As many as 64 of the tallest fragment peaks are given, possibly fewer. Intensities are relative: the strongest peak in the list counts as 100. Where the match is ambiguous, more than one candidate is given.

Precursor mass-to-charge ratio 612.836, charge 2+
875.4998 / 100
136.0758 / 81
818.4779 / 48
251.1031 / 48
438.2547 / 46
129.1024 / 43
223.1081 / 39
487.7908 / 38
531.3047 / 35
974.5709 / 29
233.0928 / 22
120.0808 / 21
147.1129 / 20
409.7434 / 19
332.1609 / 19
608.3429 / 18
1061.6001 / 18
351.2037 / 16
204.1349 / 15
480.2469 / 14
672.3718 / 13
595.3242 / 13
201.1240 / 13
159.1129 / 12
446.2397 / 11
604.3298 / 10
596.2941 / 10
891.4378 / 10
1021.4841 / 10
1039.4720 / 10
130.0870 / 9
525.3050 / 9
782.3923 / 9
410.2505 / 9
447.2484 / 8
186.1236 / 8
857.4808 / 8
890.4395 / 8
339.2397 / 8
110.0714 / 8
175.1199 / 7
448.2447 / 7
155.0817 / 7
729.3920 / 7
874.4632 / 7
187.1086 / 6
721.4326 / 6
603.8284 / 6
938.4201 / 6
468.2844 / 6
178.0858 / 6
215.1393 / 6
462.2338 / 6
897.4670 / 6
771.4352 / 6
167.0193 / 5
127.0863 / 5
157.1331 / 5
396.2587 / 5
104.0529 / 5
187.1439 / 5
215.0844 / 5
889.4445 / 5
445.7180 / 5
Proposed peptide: YSVGPLKEFGK 0.99
Elemental formula: C58H89N13O16
Explained intensity: 76%
Backbone bonds with an ion: 10 of 10
Source protein: Small ribosomal subunit protein uS2 (rps2, Q6LZG2)
Protein's organism: Methanococcus maripaludis
Observed mass: 1223.657 Da
Specificity: one end was not made by the enzyme
Ions assigned: {"120.0808": "immonium F", "127.0863": "int(GP-CO)", "129.1024": "y(1)-H2O", "130.0870": "y(1)-NH3", "136.0758": "immonium Y", "147.1129": "y(1)", "155.0817": "int(GP)", "186.1236": "y(2)-H2O", "187.1086": "y(2)-NH3", "204.1349": "y(2)", "223.1081": "a(2)", "233.0928": "b(2)-H2O", "251.1031": "b(2)", "332.1609": "b(3)-H2O", "339.2397": "int(PLK)", "351.2037": "y(3)", "396.2587": "int(GPLK)", "409.7434": "y(7)²⁺", "438.2547": "y(8)²⁺", "462.2338": "y(4)-H2O", "468.2844": "int(PLKE)", "480.2469": "y(4)", "487.7908": "y(9)²⁺", "531.3047": "y(10)²⁺", "603.8284": "precursor-H2O²⁺", "608.3429": "y(5)", "672.3718": "int(PLKEFG)", "721.4326": "y(6)", "818.4779": "y(7)", "874.4632": "b(8)", "875.4998": "y(8)", "974.5709": "y(9)", "1061.6001": "y(10)"}

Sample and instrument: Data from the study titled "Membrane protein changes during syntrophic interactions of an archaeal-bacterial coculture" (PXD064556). The study covers Nitratidesulfovibrio vulgaris str. Hildenborough and Methanococcus maripaludis S2. Recorded for this sample: treatment: monoculture; material: whole cells; medium: CCMA medium, anaerobic, 37 °C; time: stationary phase. Peptides were produced with trypsin as the protease. Measured on Orbitrap Exploris 480 (HCD).